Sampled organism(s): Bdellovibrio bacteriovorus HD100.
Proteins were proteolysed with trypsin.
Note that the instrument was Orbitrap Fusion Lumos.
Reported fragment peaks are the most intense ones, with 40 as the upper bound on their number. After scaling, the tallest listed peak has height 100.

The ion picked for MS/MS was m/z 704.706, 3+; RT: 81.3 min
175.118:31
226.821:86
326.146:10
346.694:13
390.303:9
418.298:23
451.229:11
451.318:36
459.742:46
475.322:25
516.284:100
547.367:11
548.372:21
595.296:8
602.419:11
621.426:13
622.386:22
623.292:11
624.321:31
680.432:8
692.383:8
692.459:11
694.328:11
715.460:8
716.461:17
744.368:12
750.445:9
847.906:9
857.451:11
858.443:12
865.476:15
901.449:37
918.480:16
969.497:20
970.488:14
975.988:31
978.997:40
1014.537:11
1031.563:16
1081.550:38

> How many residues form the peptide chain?
15 residues.

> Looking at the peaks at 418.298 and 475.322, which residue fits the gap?
The gap amounts to 57.024; the matching residue is glycine (G) at residue mass 57.021.

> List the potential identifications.
(tmtpro)-LGFQDTDLPEVFRDR, 99%

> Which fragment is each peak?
{"y8++": 516.284, "y7++": 459.742, "b7": 1081.550, "y7-NH3": 901.449, "y1": 175.118, "y10++": 624.321, "b2": 475.322, "b1": 418.298, "b3": 622.386, "b14++": 969.497, "y8": 1031.563, "y7": 918.480, "b5": 865.476, "y5++": 346.694, "int(PEVFRD)": 744.368, "y7-NH3++": 451.229, "y8-NH3": 1014.537, "b4": 750.445, "a1": 390.303, "y14++": 847.906, "y5": 692.383}